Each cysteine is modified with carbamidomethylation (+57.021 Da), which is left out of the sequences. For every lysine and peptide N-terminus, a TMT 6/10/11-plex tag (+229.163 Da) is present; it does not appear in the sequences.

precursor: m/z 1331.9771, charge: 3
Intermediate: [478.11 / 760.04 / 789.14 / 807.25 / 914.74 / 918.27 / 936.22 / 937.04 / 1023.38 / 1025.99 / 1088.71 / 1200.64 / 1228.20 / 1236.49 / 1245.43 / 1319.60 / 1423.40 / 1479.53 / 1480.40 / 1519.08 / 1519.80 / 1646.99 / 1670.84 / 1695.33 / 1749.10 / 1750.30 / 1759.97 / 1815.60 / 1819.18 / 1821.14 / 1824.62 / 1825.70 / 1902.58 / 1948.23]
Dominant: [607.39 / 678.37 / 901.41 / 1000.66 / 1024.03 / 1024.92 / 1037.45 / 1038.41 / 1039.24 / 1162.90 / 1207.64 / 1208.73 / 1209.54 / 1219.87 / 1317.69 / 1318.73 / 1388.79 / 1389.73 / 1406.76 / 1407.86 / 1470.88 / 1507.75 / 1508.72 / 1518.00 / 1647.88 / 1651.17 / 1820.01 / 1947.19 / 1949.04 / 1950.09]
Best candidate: LVETQLSSMVAEETAQVDYYTAQGLTEEAEMATR
Certainty: 0.99
Chemical formula: C167[13C]4H274N41[15N]O63S2
Precursor error: +0.5 ppm
Intensity explained: 54%
Bonds covered: 17 of 33
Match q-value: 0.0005
Observed mass: 3992.909 Da
Peak annotations: [(478.11, "y4"), (607.39, "y5"), (678.37, "y6"), (807.25, "y7"), (1037.45, "y9"), (1207.64, "y11"), (1406.76, "y13"), (1507.75, "y14"), (1670.84, "y15"), (1949.04, "y17"), (1088.71, "y19^2+"), (1000.66, "b7"), (1317.69, "b10"), (1518.00, "b12"), (1646.99, "b13"), (1819.18, "b15"), (1947.19, "b16"), (1024.03, "b17^2+"), (1162.90, "b19^2+"), (1479.53, "b25^2+"), (1824.62, "b31^2+"), (1200.64, "b9-H2O"), (1815.60, "b31-H2O^2+"), (1388.79, "b11 or y25^2+"), (1318.73, "b10 isotope"), (1407.86, "y13 isotope"), (1508.72, "y14 isotope"), (1519.08, "b12 isotope"), (1948.23, "b16 isotope"), (1950.09, "y17 isotope")]

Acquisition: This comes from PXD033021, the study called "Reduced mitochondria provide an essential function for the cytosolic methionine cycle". The sample comes from Paratrimastix pyriformis. Experimental condition: material: cells; tmt channels: differential centrifugation subcellular fractions (LOPIT). Cleaved with trypsin. Instrument: Orbitrap Fusion (fragmentation by CID). The fragment scans are low resolution (about ±0.5 m/z).